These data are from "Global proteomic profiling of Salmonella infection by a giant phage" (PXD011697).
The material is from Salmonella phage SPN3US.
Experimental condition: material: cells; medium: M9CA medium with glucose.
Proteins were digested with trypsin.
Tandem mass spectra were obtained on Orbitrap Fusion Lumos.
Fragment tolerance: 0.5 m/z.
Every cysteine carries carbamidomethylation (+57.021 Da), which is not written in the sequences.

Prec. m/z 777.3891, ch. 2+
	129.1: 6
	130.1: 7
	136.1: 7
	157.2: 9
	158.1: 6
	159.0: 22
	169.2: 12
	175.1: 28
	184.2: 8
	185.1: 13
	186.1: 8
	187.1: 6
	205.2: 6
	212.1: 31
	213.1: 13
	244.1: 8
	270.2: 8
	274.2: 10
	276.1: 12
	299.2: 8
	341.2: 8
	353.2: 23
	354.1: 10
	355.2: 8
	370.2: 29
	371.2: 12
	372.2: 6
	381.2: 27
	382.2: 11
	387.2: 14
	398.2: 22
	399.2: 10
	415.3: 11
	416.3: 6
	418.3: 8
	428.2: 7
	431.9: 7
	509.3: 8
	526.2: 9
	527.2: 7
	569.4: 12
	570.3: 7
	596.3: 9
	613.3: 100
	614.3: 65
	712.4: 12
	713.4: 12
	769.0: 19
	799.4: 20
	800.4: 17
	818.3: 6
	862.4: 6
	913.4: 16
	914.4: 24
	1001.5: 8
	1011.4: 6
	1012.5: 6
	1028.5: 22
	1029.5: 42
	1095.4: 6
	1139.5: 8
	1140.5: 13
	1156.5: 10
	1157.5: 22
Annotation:
175.1: y(1)
274.2: y(2)
387.2: y(3)
613.3: y(5)
712.4: y(6)
799.4: y(7)
913.4: y(8)
1028.5: y(9)
1156.5: y(10)
212.1: b(2)
398.2: b(3)
526.2: b(4)
596.3: y(5)-NH3
381.2: b(3)-NH3
509.3: b(4)-NH3
184.2: a(2)
370.2: a(3) or y(3)-NH3
159.0: Imm-W
Candidates, best first:
* [+26.0157]-QGWQDNSVPELVR [0.55]
* something unlisted [0.45]
Observed mass: 1552.764 Da